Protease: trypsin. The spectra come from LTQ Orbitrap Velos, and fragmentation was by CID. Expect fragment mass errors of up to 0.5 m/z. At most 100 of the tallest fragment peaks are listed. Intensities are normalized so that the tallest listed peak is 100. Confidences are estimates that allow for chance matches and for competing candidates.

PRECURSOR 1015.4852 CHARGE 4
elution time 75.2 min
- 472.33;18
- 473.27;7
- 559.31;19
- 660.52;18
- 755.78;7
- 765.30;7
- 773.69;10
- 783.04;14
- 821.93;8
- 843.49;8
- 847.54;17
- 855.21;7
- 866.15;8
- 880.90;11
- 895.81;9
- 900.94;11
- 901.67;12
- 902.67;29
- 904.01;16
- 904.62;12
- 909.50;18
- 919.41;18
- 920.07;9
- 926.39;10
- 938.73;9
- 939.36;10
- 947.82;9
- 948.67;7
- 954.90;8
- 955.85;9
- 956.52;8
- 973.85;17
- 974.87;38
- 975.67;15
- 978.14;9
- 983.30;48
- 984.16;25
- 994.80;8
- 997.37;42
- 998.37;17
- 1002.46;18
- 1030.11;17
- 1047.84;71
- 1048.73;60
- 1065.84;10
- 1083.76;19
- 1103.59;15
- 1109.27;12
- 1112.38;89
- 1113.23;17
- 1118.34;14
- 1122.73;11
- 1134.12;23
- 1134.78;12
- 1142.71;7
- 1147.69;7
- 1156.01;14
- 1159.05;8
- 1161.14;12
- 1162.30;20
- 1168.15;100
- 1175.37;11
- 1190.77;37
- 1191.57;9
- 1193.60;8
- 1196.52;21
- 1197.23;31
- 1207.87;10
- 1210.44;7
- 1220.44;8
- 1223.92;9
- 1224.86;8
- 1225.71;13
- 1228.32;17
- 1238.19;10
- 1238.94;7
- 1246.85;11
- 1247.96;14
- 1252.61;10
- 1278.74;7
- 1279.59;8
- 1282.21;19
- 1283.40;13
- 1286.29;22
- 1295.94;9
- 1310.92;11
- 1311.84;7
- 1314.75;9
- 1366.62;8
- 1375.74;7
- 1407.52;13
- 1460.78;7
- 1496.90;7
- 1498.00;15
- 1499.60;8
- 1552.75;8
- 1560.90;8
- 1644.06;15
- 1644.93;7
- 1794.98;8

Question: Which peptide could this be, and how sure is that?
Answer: {"FNVLDFDTFQHLSELSAEEPATAWSTGYELTSPVTR": 0.99}

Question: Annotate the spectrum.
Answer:
472.33: y4
559.31: y5
660.52: y6
773.69: y7
902.67: y8
1065.84: y9
1122.73: y10
1310.92: y12
1496.90: y13
1083.76: y20^2
783.04: b13^2
847.54: b14^2
904.01: b15^2
947.82: b16^2
1047.84: b18^2
1112.38: b19^2
1246.85: b22^2
1282.21: b23^2
1498.00: b27^2
1644.06: b29^2
983.30: b17^2 or y18^2
473.27: y4 M+1
1311.84: y12 M+1